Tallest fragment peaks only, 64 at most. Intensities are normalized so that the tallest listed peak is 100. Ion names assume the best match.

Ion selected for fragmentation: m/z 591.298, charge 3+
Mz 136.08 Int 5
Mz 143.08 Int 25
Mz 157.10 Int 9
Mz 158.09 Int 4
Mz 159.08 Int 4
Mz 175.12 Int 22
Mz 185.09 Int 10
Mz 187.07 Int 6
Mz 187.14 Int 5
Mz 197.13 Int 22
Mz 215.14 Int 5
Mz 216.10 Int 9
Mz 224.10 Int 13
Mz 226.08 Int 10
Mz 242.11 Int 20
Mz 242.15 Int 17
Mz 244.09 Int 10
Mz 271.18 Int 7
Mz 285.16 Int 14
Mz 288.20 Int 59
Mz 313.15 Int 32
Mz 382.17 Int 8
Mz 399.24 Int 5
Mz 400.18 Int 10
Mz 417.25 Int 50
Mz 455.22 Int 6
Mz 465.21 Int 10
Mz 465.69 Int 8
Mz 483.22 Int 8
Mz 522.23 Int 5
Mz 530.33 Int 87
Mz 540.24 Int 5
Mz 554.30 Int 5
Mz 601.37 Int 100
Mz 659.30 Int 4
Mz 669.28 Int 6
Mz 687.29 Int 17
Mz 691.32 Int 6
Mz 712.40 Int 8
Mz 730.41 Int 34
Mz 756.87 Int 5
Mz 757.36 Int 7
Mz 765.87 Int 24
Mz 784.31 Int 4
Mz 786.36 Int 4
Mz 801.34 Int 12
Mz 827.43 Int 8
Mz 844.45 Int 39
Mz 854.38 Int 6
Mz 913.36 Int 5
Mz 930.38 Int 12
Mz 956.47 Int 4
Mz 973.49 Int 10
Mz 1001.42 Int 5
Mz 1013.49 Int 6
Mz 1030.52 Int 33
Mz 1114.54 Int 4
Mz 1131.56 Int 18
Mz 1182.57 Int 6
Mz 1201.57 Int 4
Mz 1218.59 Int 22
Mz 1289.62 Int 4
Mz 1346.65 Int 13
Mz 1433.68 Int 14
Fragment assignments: 143.08 -> b2 | 157.10 -> int(PS-CO) | 158.09 -> y1-NH3 | 159.08 -> int(AS) | 175.12 -> y1 | 185.09 -> int(PS) | 187.07 -> int(GE) | 197.13 -> int(VP) | 216.10 -> int(SGA) | 224.10 -> int(PSG-H2O) | 226.08 -> int(EN-H2O) | 242.11 -> int(PSG) | 242.15 -> b3 | 244.09 -> int(EN) | 271.18 -> y2-NH3 | 288.20 -> y2 | 313.15 -> int(PSGA) | 399.24 -> y3-H2O | 417.25 -> y3 | 530.33 -> y4 | 554.30 -> b7 | 601.37 -> y5 | 712.40 -> y6-H2O | 730.41 -> y6 | 756.87 -> y15-H2O^2+ | 757.36 -> y15-NH3^2+ | 765.87 -> y15^2+ | 827.43 -> y7-NH3 | 844.45 -> y7 | 956.47 -> y8-NH3 | 973.49 -> y8 | 1013.49 -> y9-NH3 | 1030.52 -> y9 | 1114.54 -> y10-NH3 | 1131.56 -> y10 | 1201.57 -> y11-NH3 | 1218.59 -> y11 | 1289.62 -> y12 | 1346.65 -> y13 | 1433.68 -> y14
Best hit: AAVPSGASTGENEALELR
P(correct): 99%
Competing matches: none in contention
Modified residues: none | Theoretical neutral mass: 1770.8748 Da | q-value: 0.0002 | Order taken from the database: none

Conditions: The analysed material came from Segatella baroniae B14. Experimental condition: strain: B14; material: cells; medium: M2-B. Proteins were subjected to digestion with trypsin. Instrument = Q Exactive HF; fragmentation = HCD.